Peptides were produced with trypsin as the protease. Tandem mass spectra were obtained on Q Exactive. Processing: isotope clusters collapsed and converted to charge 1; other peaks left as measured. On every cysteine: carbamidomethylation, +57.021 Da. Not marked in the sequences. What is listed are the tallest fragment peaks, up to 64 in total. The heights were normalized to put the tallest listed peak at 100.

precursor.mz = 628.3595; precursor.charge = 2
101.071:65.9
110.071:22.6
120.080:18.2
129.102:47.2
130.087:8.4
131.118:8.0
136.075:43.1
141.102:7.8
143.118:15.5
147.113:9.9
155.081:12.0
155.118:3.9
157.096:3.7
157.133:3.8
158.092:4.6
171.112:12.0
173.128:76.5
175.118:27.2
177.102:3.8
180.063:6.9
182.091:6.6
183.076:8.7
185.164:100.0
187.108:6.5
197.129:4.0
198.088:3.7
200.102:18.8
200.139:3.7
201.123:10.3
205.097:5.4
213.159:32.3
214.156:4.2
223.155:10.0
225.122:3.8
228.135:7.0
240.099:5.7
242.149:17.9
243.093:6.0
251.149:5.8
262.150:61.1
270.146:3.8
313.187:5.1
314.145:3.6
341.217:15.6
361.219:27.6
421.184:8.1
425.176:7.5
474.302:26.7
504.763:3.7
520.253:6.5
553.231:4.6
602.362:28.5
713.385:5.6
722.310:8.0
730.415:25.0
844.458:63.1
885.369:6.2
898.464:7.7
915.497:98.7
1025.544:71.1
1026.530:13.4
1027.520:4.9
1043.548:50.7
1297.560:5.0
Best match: VLQANQQLVSR, 0.99
Modifications: none | Calculated monoisotopic mass: 1254.7044 Da | Error: +0.0 ppm | Intensity explained: 64% | Backbone bonds with an ion: 9 of 10 | Residues the ladder does not order: V1-L2
Fragment annotation: 101.071 -> imm Q; 158.092 -> y1-NH3; 175.118 -> y1; 185.164 -> a2; 187.108 -> internal VS; 200.102 -> internal QA; 213.159 -> b2; 214.156 -> internal LQ-CO; 242.149 -> internal LQ; 262.150 -> y2; 313.187 -> internal LQA; 314.145 -> internal QAN; 341.217 -> b3; 361.219 -> y3; 474.302 -> y4; 602.362 -> y5; 713.385 -> y6-NH3; 730.415 -> y6; 844.458 -> y7; 898.464 -> y8-NH3; 915.497 -> y8; 1025.544 -> y9-H2O; 1026.530 -> y9-NH3; 1043.548 -> y9